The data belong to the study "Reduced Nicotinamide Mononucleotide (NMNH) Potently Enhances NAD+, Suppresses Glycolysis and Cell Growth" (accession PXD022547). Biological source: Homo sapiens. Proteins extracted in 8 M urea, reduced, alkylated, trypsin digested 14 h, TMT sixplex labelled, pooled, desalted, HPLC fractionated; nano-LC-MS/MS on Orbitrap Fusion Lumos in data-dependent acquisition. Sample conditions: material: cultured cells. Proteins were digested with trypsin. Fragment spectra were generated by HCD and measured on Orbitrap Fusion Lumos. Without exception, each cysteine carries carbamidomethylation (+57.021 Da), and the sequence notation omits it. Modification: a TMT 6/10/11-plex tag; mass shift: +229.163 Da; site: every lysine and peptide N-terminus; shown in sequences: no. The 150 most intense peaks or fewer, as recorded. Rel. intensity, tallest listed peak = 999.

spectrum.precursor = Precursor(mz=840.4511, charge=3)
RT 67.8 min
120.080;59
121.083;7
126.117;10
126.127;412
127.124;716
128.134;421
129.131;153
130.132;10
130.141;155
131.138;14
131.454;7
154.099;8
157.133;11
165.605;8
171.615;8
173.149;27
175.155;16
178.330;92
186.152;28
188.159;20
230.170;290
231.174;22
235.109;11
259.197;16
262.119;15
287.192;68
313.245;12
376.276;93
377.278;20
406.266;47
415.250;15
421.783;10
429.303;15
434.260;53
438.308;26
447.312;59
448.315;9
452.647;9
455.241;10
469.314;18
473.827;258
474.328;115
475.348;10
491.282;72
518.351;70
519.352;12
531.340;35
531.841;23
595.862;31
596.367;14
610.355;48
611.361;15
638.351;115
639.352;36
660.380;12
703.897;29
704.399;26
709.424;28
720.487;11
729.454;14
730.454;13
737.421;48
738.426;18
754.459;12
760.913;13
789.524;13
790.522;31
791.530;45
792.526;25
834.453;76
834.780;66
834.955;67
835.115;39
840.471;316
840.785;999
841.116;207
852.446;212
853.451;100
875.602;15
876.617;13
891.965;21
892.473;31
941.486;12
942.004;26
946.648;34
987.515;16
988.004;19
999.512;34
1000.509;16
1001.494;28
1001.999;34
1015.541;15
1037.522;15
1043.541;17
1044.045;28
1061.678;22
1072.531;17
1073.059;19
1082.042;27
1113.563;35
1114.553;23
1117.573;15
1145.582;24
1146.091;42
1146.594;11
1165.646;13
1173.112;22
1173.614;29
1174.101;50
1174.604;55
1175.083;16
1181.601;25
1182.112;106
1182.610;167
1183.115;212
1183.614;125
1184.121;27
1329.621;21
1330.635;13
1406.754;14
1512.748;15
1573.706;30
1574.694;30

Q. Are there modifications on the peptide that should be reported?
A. No modification to report.

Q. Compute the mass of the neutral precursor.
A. Mass (neutral) 2518.331 Da, computed as (m/z − 1.00728) × 3.

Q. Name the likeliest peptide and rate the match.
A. GFGFVDFNSEEDAKAAK
How sure: near certain, 99%

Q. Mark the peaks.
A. y1 = 376.276, y2 = 447.312, y3 = 518.351, y4 = 875.602, y4²⁺ = 438.308, y5 = 946.648, y5²⁺ = 473.827, y6 = 1061.678, y6²⁺ = 531.340, y7²⁺ = 595.862, y8²⁺ = 660.380, y9²⁺ = 703.897, y10²⁺ = 760.913, y11²⁺ = 834.453, y12²⁺ = 891.965, y15²⁺ = 1043.541, b1 = 287.192, b2 = 434.260, b3 = 491.282, b4 = 638.351, b5 = 737.421, b6 = 852.446, b7 = 999.512, b8 = 1113.563, b10 = 1329.621, b12 = 1573.706, b14²⁺ = 1001.494, b16²⁺ = 1072.531, y2-H2O = 429.303, a1 = 259.197, a2 = 406.266, a4 = 610.355, a5 = 709.424, int. FN = 262.119, imm(F) = 120.080, intact tag = 230.170, reporter = 126.117, reporter = 126.127, reporter = 127.124, reporter = 128.134, reporter = 129.131, reporter = 130.132, reporter = 130.141, reporter = 131.138, imm(F) iso1 = 121.083, intact tag iso1 = 231.174, y1 iso1 = 377.278, y2 iso1 = 448.315, y5²⁺ iso1 = 474.328, y3 iso1 = 519.352, y6²⁺ iso1 = 531.841, y7²⁺ iso1 = 596.367, a4 iso1 = 611.361, b4 iso1 = 639.352, y9²⁺ iso1 = 704.399, b5 iso1 = 738.426, y11²⁺ iso1 = 834.955, b6 iso1 = 853.451, y12²⁺ iso1 = 892.473, b7 iso1 = 1000.509, b14²⁺ iso1 = 1001.999, y15²⁺ iso1 = 1044.045, b10 iso1 = 1330.635

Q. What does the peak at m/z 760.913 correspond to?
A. At m/z 760.913: y10²⁺, corresponding to the last 10 residues (NSEEDAKAAK), charge 2+.

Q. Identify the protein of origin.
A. Nucleolin (NCL, P19338), residues 611 to 627.